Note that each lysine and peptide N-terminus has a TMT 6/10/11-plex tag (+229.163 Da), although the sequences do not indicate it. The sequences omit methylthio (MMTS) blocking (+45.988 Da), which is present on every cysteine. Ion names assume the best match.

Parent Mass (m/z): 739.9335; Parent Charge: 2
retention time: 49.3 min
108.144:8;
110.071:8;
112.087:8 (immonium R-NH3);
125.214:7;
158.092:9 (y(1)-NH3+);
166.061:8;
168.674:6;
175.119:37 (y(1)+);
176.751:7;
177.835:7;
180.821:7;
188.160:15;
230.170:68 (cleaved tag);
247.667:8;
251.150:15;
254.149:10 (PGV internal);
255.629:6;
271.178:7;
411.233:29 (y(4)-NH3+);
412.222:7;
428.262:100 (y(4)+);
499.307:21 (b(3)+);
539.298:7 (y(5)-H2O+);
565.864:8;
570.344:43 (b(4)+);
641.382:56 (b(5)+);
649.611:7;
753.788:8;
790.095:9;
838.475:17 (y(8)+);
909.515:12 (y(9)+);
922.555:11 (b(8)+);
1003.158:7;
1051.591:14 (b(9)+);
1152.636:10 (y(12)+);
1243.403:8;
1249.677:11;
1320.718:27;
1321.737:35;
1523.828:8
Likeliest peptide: PTAAAPLAEPGVR, firm
Mods: only the fixed ones
Chemical formula: C63[13C]4H112N17[15N]O19
Calculated mass: 1477.8456 Da
Share of listed intensity explained: 65%
Cleavages seen: 7 of 12
From protein: Dihydrolipoyllysine-residue succinyltransferase component of 2-oxoglutarate dehydrogenase complex, mitochondrial (DLST, G1T9T5)
Taxon: Oryctolagus cuniculus
Observed mass: 1477.852 Da

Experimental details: The sample was prepared from Oryctolagus cuniculus. Recorded for this sample: strain: New Zealand White; material: left ventricular myocardium; tmt channels: daunorubicin-treated and saline control, 3 animals each. Proteins were cut into peptides with trypsin. The peptide ions were fragmented by HCD; the mass spectrometer was Q Exactive.